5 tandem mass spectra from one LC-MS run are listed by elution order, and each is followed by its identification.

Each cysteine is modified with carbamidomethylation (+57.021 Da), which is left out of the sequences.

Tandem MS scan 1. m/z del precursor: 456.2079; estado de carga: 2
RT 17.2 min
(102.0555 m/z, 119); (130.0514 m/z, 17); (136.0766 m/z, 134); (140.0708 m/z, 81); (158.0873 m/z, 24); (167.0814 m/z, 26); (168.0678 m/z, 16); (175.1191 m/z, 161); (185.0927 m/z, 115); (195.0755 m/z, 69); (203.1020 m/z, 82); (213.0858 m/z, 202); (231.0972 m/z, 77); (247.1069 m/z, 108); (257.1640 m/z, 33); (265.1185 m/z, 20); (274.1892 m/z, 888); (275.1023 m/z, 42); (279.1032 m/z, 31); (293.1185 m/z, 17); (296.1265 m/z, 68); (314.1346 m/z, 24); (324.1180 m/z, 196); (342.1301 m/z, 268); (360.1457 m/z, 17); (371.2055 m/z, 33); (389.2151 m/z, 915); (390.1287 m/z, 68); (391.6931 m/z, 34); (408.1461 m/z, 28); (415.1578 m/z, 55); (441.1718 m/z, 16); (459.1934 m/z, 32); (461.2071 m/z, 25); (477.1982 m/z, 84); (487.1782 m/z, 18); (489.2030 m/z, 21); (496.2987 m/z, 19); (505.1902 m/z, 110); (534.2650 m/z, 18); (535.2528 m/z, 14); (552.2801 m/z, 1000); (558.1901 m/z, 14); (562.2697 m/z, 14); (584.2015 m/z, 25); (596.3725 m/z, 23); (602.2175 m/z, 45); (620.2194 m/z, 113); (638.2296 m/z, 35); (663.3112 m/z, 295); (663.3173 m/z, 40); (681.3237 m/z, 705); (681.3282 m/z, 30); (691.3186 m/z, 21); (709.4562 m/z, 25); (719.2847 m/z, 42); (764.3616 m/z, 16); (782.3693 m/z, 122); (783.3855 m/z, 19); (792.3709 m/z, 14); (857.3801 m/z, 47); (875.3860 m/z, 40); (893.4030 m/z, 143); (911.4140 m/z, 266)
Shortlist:
1. ETEYDVR | 99%
Labelled peaks:
(102.0555 m/z, 119) = a1; (130.0514 m/z, 17) = n/a; (136.0766 m/z, 134) = immonium Y; (140.0708 m/z, 81) = n/a; (158.0873 m/z, 24) = n/a; (167.0814 m/z, 26) = n/a; (168.0678 m/z, 16) = n/a; (175.1191 m/z, 161) = y1; (185.0927 m/z, 115) = n/a; (195.0755 m/z, 69) = n/a; (203.1020 m/z, 82) = a2; (213.0858 m/z, 202) = b2-H2O; (231.0972 m/z, 77) = b2; (247.1069 m/z, 108) = n/a; (257.1640 m/z, 33) = y2-NH3; (265.1185 m/z, 20) = n/a; (274.1892 m/z, 888) = y2; (275.1023 m/z, 42) = n/a; (279.1032 m/z, 31) = n/a; (293.1185 m/z, 17) = n/a; (296.1265 m/z, 68) = n/a; (314.1346 m/z, 24) = n/a; (324.1180 m/z, 196) = n/a; (342.1301 m/z, 268) = b3-H2O; (360.1457 m/z, 17) = b3; (371.2055 m/z, 33) = y3-H2O; (389.2151 m/z, 915) = y3; (390.1287 m/z, 68) = n/a; (391.6931 m/z, 34) = y6(2+); (408.1461 m/z, 28) = n/a; (415.1578 m/z, 55) = n/a; (441.1718 m/z, 16) = n/a; (459.1934 m/z, 32) = n/a; (461.2071 m/z, 25) = n/a; (477.1982 m/z, 84) = n/a; (487.1782 m/z, 18) = n/a; (489.2030 m/z, 21) = n/a; (496.2987 m/z, 19) = n/a; (505.1902 m/z, 110) = b4-H2O; (534.2650 m/z, 18) = y4-H2O; (535.2528 m/z, 14) = y4-NH3; (552.2801 m/z, 1000) = y4; (558.1901 m/z, 14) = n/a; (562.2697 m/z, 14) = n/a; (584.2015 m/z, 25) = n/a; (596.3725 m/z, 23) = n/a; (602.2175 m/z, 45) = n/a; (620.2194 m/z, 113) = b5-H2O; (638.2296 m/z, 35) = b5; (663.3112 m/z, 295) = y5-H2O; (663.3173 m/z, 40) = n/a; (681.3237 m/z, 705) = y5; (681.3282 m/z, 30) = n/a; (691.3186 m/z, 21) = n/a; (709.4562 m/z, 25) = n/a; (719.2847 m/z, 42) = b6-H2O; (764.3616 m/z, 16) = y6-H2O; (782.3693 m/z, 122) = y6; (783.3855 m/z, 19) = n/a; (792.3709 m/z, 14) = n/a; (857.3801 m/z, 47) = n/a; (875.3860 m/z, 40) = n/a; (893.4030 m/z, 143) = n/a; (911.4140 m/z, 266) = parent

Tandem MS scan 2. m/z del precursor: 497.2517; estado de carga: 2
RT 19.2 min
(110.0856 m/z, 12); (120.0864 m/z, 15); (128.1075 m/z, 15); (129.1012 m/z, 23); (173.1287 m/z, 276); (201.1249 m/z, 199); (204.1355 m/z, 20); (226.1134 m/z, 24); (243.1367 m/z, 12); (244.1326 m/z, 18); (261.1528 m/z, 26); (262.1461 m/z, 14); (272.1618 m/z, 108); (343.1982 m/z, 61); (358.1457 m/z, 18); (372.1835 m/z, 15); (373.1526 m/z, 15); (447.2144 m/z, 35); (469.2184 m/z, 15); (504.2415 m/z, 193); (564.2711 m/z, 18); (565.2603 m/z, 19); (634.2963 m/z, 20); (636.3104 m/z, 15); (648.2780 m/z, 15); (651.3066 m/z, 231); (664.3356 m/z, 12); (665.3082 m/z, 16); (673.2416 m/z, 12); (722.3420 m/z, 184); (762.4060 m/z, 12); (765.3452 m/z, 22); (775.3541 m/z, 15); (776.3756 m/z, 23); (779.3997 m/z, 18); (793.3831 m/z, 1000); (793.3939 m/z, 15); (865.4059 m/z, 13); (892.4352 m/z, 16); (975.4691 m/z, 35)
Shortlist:
1. TVAAFGGENK | 99%
Labelled peaks:
(110.0856 m/z, 12) = n/a; (120.0864 m/z, 15) = n/a; (128.1075 m/z, 15) = n/a; (129.1012 m/z, 23) = y1-H2O; (173.1287 m/z, 276) = a2; (201.1249 m/z, 199) = b2; (204.1355 m/z, 20) = n/a; (226.1134 m/z, 24) = n/a; (243.1367 m/z, 12) = n/a; (244.1326 m/z, 18) = y2-NH3; (261.1528 m/z, 26) = y2; (262.1461 m/z, 14) = n/a; (272.1618 m/z, 108) = b3; (343.1982 m/z, 61) = b4; (358.1457 m/z, 18) = n/a; (372.1835 m/z, 15) = y3-H2O; (373.1526 m/z, 15) = n/a; (447.2144 m/z, 35) = y4; (469.2184 m/z, 15) = n/a; (504.2415 m/z, 193) = y5; (564.2711 m/z, 18) = n/a; (565.2603 m/z, 19) = n/a; (634.2963 m/z, 20) = n/a; (636.3104 m/z, 15) = n/a; (648.2780 m/z, 15) = n/a; (651.3066 m/z, 231) = y6; (664.3356 m/z, 12) = n/a; (665.3082 m/z, 16) = n/a; (673.2416 m/z, 12) = n/a; (722.3420 m/z, 184) = y7; (762.4060 m/z, 12) = n/a; (765.3452 m/z, 22) = n/a; (775.3541 m/z, 15) = n/a; (776.3756 m/z, 23) = n/a; (779.3997 m/z, 18) = n/a; (793.3831 m/z, 1000) = y8; (793.3939 m/z, 15) = n/a; (865.4059 m/z, 13) = n/a; (892.4352 m/z, 16) = y9; (975.4691 m/z, 35) = n/a

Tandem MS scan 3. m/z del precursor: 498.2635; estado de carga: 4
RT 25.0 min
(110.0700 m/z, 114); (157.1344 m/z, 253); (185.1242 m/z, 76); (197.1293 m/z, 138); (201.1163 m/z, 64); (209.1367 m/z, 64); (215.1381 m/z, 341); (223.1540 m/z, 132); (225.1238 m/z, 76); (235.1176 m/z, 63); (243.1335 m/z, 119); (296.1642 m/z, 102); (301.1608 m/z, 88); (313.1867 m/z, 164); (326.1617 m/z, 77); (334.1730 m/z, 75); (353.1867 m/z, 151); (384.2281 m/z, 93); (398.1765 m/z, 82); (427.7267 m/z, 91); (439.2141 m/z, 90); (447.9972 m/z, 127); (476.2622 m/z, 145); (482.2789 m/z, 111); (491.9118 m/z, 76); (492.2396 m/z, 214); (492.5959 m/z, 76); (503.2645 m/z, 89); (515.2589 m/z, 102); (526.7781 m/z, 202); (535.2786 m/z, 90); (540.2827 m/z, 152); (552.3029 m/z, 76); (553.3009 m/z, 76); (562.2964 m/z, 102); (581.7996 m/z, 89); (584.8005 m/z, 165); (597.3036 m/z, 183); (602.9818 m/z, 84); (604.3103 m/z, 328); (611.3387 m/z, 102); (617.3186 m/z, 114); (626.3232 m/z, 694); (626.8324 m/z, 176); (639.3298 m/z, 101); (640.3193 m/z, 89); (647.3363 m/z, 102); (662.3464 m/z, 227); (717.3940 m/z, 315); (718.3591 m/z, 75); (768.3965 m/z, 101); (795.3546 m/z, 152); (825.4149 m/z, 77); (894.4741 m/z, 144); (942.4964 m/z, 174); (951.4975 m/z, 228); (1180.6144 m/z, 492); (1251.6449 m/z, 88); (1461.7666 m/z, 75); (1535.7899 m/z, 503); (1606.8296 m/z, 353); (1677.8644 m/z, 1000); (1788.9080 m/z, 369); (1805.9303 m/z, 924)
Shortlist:
1. ALQAAGPGRPEGAWERPAR | 90%
Labelled peaks:
(110.0700 m/z, 114) = n/a; (157.1344 m/z, 253) = a2; (185.1242 m/z, 76) = n/a; (197.1293 m/z, 138) = n/a; (201.1163 m/z, 64) = n/a; (209.1367 m/z, 64) = n/a; (215.1381 m/z, 341) = n/a; (223.1540 m/z, 132) = n/a; (225.1238 m/z, 76) = n/a; (235.1176 m/z, 63) = n/a; (243.1335 m/z, 119) = n/a; (296.1642 m/z, 102) = b3-NH3; (301.1608 m/z, 88) = n/a; (313.1867 m/z, 164) = b3; (326.1617 m/z, 77) = n/a; (334.1730 m/z, 75) = n/a; (353.1867 m/z, 151) = n/a; (384.2281 m/z, 93) = b4; (398.1765 m/z, 82) = n/a; (427.7267 m/z, 91) = n/a; (439.2141 m/z, 90) = n/a; (447.9972 m/z, 127) = n/a; (476.2622 m/z, 145) = n/a; (482.2789 m/z, 111) = n/a; (491.9118 m/z, 76) = n/a; (492.2396 m/z, 214) = n/a; (492.5959 m/z, 76) = n/a; (503.2645 m/z, 89) = n/a; (515.2589 m/z, 102) = n/a; (526.7781 m/z, 202) = n/a; (535.2786 m/z, 90) = n/a; (540.2827 m/z, 152) = n/a; (552.3029 m/z, 76) = n/a; (553.3009 m/z, 76) = b12(2+); (562.2964 m/z, 102) = n/a; (581.7996 m/z, 89) = n/a; (584.8005 m/z, 165) = y10(2+); (597.3036 m/z, 183) = n/a; (602.9818 m/z, 84) = n/a; (604.3103 m/z, 328) = n/a; (611.3387 m/z, 102) = n/a; (617.3186 m/z, 114) = n/a; (626.3232 m/z, 694) = n/a; (626.8324 m/z, 176) = n/a; (639.3298 m/z, 101) = n/a; (640.3193 m/z, 89) = n/a; (647.3363 m/z, 102) = n/a; (662.3464 m/z, 227) = n/a; (717.3940 m/z, 315) = n/a; (718.3591 m/z, 75) = n/a; (768.3965 m/z, 101) = y14(2+); (795.3546 m/z, 152) = n/a; (825.4149 m/z, 77) = n/a; (894.4741 m/z, 144) = n/a; (942.4964 m/z, 174) = y8; (951.4975 m/z, 228) = y18-NH3(2+); (1180.6144 m/z, 492) = n/a; (1251.6449 m/z, 88) = n/a; (1461.7666 m/z, 75) = n/a; (1535.7899 m/z, 503) = y14; (1606.8296 m/z, 353) = y15; (1677.8644 m/z, 1000) = y16; (1788.9080 m/z, 369) = y17-NH3; (1805.9303 m/z, 924) = y17
Another precursor seems to contribute: EIAGATPHITAAEGR/3 at m/z 498.59, with b2 243.1335, y6 604.3103, y7 717.3940, y12 1180.6144, y13 1251.6449

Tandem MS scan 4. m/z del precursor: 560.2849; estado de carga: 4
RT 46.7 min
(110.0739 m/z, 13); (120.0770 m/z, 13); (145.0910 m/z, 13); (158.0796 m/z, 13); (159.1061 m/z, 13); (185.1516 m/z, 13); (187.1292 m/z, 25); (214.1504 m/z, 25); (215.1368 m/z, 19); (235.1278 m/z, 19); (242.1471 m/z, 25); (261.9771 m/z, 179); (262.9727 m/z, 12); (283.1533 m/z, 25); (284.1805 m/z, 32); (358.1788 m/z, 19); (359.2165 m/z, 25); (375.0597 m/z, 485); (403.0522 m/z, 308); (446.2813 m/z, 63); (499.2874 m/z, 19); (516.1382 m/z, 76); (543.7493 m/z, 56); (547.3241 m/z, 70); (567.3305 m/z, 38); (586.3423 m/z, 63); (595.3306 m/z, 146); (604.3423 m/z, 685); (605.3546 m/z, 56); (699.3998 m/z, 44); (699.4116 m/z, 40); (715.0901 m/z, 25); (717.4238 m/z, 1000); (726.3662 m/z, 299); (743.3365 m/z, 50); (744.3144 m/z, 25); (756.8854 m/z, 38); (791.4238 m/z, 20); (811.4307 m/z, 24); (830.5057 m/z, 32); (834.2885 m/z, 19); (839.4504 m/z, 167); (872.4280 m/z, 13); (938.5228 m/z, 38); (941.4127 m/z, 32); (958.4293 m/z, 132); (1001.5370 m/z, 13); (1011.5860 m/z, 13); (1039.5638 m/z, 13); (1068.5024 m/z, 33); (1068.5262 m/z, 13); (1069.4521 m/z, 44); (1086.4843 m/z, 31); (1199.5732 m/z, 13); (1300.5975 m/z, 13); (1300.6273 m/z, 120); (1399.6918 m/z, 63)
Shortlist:
1. KGVYFMLVTLQSQEDNTHK | 90%
Labelled peaks:
(110.0739 m/z, 13) = immonium H; (120.0770 m/z, 13) = n/a; (145.0910 m/z, 13) = n/a; (158.0796 m/z, 13) = n/a; (159.1061 m/z, 13) = n/a; (185.1516 m/z, 13) = n/a; (187.1292 m/z, 25) = n/a; (214.1504 m/z, 25) = n/a; (215.1368 m/z, 19) = n/a; (235.1278 m/z, 19) = n/a; (242.1471 m/z, 25) = n/a; (261.9771 m/z, 179) = n/a; (262.9727 m/z, 12) = n/a; (283.1533 m/z, 25) = n/a; (284.1805 m/z, 32) = n/a; (358.1788 m/z, 19) = n/a; (359.2165 m/z, 25) = n/a; (375.0597 m/z, 485) = n/a; (403.0522 m/z, 308) = n/a; (446.2813 m/z, 63) = n/a; (499.2874 m/z, 19) = n/a; (516.1382 m/z, 76) = n/a; (543.7493 m/z, 56) = y9(2+); (547.3241 m/z, 70) = n/a; (567.3305 m/z, 38) = a5; (586.3423 m/z, 63) = n/a; (595.3306 m/z, 146) = b5; (604.3423 m/z, 685) = n/a; (605.3546 m/z, 56) = n/a; (699.3998 m/z, 44) = n/a; (699.4116 m/z, 40) = n/a; (715.0901 m/z, 25) = n/a; (717.4238 m/z, 1000) = n/a; (726.3662 m/z, 299) = b6; (743.3365 m/z, 50) = y6; (744.3144 m/z, 25) = n/a; (756.8854 m/z, 38) = y13(2+); (791.4238 m/z, 20) = n/a; (811.4307 m/z, 24) = n/a; (830.5057 m/z, 32) = n/a; (834.2885 m/z, 19) = n/a; (839.4504 m/z, 167) = b7; (872.4280 m/z, 13) = n/a; (938.5228 m/z, 38) = b8; (941.4127 m/z, 32) = y8-NH3; (958.4293 m/z, 132) = y8; (1001.5370 m/z, 13) = n/a; (1011.5860 m/z, 13) = n/a; (1039.5638 m/z, 13) = b9; (1068.5024 m/z, 33) = n/a; (1068.5262 m/z, 13) = n/a; (1069.4521 m/z, 44) = y9-NH3; (1086.4843 m/z, 31) = y9; (1199.5732 m/z, 13) = y10; (1300.5975 m/z, 13) = n/a; (1300.6273 m/z, 120) = y11; (1399.6918 m/z, 63) = y12

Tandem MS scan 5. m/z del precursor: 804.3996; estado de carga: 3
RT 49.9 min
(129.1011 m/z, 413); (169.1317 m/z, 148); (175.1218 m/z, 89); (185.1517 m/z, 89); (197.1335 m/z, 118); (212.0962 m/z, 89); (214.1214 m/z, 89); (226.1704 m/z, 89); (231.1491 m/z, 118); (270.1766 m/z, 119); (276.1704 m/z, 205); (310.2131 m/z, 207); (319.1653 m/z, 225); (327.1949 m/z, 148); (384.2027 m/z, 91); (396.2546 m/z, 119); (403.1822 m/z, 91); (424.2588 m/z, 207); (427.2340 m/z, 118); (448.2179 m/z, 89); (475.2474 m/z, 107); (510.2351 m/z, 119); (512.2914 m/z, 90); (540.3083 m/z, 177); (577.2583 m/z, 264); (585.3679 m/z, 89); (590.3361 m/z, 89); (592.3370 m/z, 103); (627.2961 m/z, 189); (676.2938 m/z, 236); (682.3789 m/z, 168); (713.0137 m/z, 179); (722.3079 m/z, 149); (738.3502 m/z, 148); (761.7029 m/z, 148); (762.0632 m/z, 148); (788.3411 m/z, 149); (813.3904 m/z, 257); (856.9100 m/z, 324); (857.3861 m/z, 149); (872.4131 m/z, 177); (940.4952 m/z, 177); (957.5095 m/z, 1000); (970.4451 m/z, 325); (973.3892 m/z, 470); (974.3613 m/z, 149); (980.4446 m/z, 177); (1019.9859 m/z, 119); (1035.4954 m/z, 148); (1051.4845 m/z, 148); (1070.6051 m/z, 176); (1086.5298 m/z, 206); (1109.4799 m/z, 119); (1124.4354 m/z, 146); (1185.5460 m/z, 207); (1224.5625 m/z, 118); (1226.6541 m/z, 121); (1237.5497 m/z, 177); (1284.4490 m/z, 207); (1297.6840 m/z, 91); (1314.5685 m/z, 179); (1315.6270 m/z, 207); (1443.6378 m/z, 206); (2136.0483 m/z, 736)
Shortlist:
1. KFPVLNPATEEVICHVEEGDK | 90%
Labelled peaks:
(129.1011 m/z, 413) = y1-H2O; (169.1317 m/z, 148) = n/a; (175.1218 m/z, 89) = n/a; (185.1517 m/z, 89) = n/a; (197.1335 m/z, 118) = n/a; (212.0962 m/z, 89) = n/a; (214.1214 m/z, 89) = n/a; (226.1704 m/z, 89) = n/a; (231.1491 m/z, 118) = n/a; (270.1766 m/z, 119) = n/a; (276.1704 m/z, 205) = b2; (310.2131 m/z, 207) = int. PVL; (319.1653 m/z, 225) = y3; (327.1949 m/z, 148) = n/a; (384.2027 m/z, 91) = n/a; (396.2546 m/z, 119) = n/a; (403.1822 m/z, 91) = n/a; (424.2588 m/z, 207) = n/a; (427.2340 m/z, 118) = n/a; (448.2179 m/z, 89) = n/a; (475.2474 m/z, 107) = n/a; (510.2351 m/z, 119) = n/a; (512.2914 m/z, 90) = n/a; (540.3083 m/z, 177) = b10-H2O(2+); (577.2583 m/z, 264) = n/a; (585.3679 m/z, 89) = b5; (590.3361 m/z, 89) = n/a; (592.3370 m/z, 103) = n/a; (627.2961 m/z, 189) = int. PATEEV; (676.2938 m/z, 236) = n/a; (682.3789 m/z, 168) = b6-NH3; (713.0137 m/z, 179) = n/a; (722.3079 m/z, 149) = n/a; (738.3502 m/z, 148) = n/a; (761.7029 m/z, 148) = y20(3+); (762.0632 m/z, 148) = n/a; (788.3411 m/z, 149) = n/a; (813.3904 m/z, 257) = n/a; (856.9100 m/z, 324) = y15(2+); (857.3861 m/z, 149) = n/a; (872.4131 m/z, 177) = n/a; (940.4952 m/z, 177) = n/a; (957.5095 m/z, 1000) = n/a; (970.4451 m/z, 325) = y17(2+); (973.3892 m/z, 470) = y8; (974.3613 m/z, 149) = n/a; (980.4446 m/z, 177) = n/a; (1019.9859 m/z, 119) = y18(2+); (1035.4954 m/z, 148) = n/a; (1051.4845 m/z, 148) = n/a; (1070.6051 m/z, 176) = n/a; (1086.5298 m/z, 206) = n/a; (1109.4799 m/z, 119) = n/a; (1124.4354 m/z, 146) = n/a; (1185.5460 m/z, 207) = y10; (1224.5625 m/z, 118) = n/a; (1226.6541 m/z, 121) = b11; (1237.5497 m/z, 177) = n/a; (1284.4490 m/z, 207) = n/a; (1297.6840 m/z, 91) = n/a; (1314.5685 m/z, 179) = n/a; (1315.6270 m/z, 207) = n/a; (1443.6378 m/z, 206) = y12; (2136.0483 m/z, 736) = y19

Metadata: The digestion used trypsin.